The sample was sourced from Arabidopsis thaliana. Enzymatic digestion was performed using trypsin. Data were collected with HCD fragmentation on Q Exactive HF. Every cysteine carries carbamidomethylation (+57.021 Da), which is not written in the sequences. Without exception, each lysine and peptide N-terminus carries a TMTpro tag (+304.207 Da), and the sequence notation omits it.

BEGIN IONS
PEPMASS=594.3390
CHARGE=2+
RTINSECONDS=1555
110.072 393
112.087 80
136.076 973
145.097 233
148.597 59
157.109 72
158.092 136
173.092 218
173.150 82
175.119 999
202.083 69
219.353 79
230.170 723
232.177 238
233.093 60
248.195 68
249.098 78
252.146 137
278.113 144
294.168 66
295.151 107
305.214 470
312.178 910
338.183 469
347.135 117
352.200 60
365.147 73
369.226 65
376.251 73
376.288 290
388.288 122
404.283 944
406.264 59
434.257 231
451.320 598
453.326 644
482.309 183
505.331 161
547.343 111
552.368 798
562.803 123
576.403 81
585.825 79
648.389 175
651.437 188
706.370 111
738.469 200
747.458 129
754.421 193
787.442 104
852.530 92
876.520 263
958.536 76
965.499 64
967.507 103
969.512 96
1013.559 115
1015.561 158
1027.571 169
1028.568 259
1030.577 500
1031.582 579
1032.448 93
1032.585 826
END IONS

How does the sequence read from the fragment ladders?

With a charge of 2+, the precursor at m/z 594.3390 amounts to 1186.663 Da as a neutral molecule.

y ions in order from the C-terminus, measured from water plus a proton (19.018):
y1 175.119: +156.101 = R
y2 312.178: +137.059 = H
y? 754.421: +442.243 = an unresolved gap
Interval from the last y ion to the full peptide (MH+): 433.25 = E with the terminal +304.21

b series, N-terminal end first, starting from the mass of a proton (1.007):
b1 434.257: +433.250 = E with the terminal +304.21
b2 547.343: +113.086 = L/I
b3 648.389: +101.046 = T
b4 747.458: +99.069 = V
b6 1013.559: +266.101 = a gap that could be E + H
Delta (MH+ - H2O - last b): 156.10 = R

Joining the ladders at b 747.458 and y 312.178: 129.04 = E

Peptide match ELTVEHR; calc. mass 1186.663 Da. Caveat: nothing in these steps tells L from I.

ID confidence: 99%
Peak labels:
110.07  imm. H
112.09  imm. R-NH3
157.11  y1-H2O
158.09  y1-NH3
175.12  y1
294.17  y2-H2O
295.15  y2-NH3
305.21  whole tag
312.18  y2
406.26  a1
434.26  b1
547.34  b2
585.83  precursor-NH3^2
648.39  b3
747.46  b4
754.42  y6
1013.56  b6